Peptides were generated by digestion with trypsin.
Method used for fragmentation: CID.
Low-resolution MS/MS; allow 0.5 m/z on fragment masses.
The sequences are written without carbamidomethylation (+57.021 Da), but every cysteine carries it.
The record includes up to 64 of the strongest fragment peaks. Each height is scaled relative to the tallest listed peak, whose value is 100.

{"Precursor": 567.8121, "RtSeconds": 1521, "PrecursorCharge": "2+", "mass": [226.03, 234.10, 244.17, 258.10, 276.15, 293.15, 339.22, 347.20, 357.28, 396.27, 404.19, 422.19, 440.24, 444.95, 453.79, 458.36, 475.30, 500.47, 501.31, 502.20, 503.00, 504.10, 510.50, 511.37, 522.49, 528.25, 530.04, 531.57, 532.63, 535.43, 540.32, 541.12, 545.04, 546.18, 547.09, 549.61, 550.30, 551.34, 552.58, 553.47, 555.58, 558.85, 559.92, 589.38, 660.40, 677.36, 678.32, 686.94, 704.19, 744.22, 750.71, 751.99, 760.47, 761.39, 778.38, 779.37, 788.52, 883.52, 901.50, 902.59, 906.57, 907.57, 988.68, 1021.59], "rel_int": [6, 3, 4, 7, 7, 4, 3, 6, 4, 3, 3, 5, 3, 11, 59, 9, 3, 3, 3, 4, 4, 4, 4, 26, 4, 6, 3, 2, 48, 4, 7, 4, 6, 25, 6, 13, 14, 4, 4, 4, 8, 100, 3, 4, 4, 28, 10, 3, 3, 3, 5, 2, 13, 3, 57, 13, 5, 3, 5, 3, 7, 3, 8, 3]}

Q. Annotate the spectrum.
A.
y2 +SK 234.10
y3 +L 347.20
y4 +Q 475.30
y5 +A 546.18
y6 +M 677.36
y7 +T 778.38
y8 +K 906.57
y8^2 453.79
y9 +D 1021.59
y9^2 511.37
b3 +LDK 357.28
b4 +T 458.36
b5 +M 589.38
b7 +AQ 788.52
b8 +L 901.50
b9 +S 988.68
y5-H2O 528.25
y8-H2O^2 444.95
b4-H2O 440.24
b8-H2O 883.52
y7-H2O or a7 760.47
prec-H2O^2 558.85
y5 isotope 547.09
y6 isotope 678.32
y7 isotope 779.37
b8 isotope 902.59
y8 isotope 907.57

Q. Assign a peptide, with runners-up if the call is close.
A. LDKTMAQLSK [99%]

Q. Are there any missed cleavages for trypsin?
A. 1 missed: after K3.

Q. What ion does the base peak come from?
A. m/z 558.85 represents prec-H2O^2, namely the whole peptide after loss of water.

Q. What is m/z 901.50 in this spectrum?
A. Assignment for m/z 901.50: b8, i.e. the first 8 residues (LDKTMAQL), charge 1+.